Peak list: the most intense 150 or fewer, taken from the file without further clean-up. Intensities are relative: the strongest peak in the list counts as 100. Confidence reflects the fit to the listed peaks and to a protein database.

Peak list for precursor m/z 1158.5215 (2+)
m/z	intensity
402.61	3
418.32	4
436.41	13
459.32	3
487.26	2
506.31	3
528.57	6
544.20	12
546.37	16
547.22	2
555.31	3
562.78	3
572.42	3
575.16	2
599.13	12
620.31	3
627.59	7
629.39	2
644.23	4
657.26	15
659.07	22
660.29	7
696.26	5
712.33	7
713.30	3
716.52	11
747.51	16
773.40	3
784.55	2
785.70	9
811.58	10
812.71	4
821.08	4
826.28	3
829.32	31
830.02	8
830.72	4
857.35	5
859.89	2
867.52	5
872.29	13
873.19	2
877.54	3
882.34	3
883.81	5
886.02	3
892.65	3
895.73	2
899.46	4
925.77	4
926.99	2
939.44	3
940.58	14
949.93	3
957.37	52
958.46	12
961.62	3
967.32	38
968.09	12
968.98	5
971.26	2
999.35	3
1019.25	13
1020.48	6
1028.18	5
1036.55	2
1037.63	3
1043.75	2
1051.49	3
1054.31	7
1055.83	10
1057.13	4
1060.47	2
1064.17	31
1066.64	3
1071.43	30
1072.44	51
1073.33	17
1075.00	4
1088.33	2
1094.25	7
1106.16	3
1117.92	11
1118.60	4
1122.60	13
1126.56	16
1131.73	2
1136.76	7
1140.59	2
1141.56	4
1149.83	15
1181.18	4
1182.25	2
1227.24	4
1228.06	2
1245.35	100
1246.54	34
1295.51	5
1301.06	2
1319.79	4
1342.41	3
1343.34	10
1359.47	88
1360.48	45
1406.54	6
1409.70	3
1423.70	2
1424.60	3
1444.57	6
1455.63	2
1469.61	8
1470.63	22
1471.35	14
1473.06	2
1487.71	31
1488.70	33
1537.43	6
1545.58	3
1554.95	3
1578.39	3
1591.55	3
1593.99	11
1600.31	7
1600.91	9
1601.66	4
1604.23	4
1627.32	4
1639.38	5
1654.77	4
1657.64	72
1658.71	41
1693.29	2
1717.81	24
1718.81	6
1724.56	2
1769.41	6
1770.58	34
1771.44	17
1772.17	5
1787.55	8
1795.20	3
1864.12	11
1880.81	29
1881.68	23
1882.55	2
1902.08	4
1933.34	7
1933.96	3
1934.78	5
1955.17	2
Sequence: GDPIYLGIQNPEM(ox)C(cam)LYC(cam)EK 95%
Modified residues: oxidation on M13, carbamidomethylation on C14 and carbamidomethylation on C17
Molecular formula: C100H154N24O33S3
Theoretical neutral mass: 2315.0272 Da
Precursor mass error: +0.5 ppm
Share of listed intensity explained: 60%
Bonds covered: 13 of 18
Protein match: Interleukin-36 gamma (IL36G, Q9NZH8)
Taxon: Homo sapiens
Observed mass: 2315.028 Da
Order taken from the database: G1-D2, P3-I4, P11-E12, C17-K19
Fragment ions:
m/z 546.37: b(5)
m/z 547.22: b(5) iso1
m/z 599.13: y(4)
m/z 659.07: b(6)
m/z 712.33: y(5)
m/z 713.30: y(5) iso1
m/z 716.52: b(7)
m/z 829.32: b(8)
m/z 872.29: y(6)
m/z 873.19: y(6) iso1
m/z 939.44: b(9)-H2O
m/z 957.37: b(9)
m/z 958.46: b(9) iso1
m/z 967.32: y(15)++
m/z 1019.25: y(7)
m/z 1071.43: b(10)
m/z 1072.44: y(17)++
m/z 1245.35: y(9)
m/z 1246.54: y(9) iso1
m/z 1342.41: y(10)-NH3
m/z 1359.47: y(10)
m/z 1360.48: y(10) iso1
m/z 1444.57: b(13)
m/z 1469.61: y(11)-H2O
m/z 1470.63: y(11)-NH3
m/z 1487.71: y(11)
m/z 1488.70: y(11) iso1
m/z 1657.64: y(13)
m/z 1658.71: y(13) iso1
m/z 1717.81: b(15)
m/z 1718.81: b(15) iso1
m/z 1770.58: y(14)
m/z 1771.44: y(14) iso1
m/z 1880.81: b(16)
m/z 1881.68: b(16) iso1

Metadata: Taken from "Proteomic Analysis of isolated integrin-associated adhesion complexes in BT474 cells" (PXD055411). Sample species: Homo sapiens. Conditions of this sample: strain: BT474; material: isolated integrin-associated adhesion complexes. Acquisition instrument: LTQ FT. Fragment tolerance: 0.5 m/z.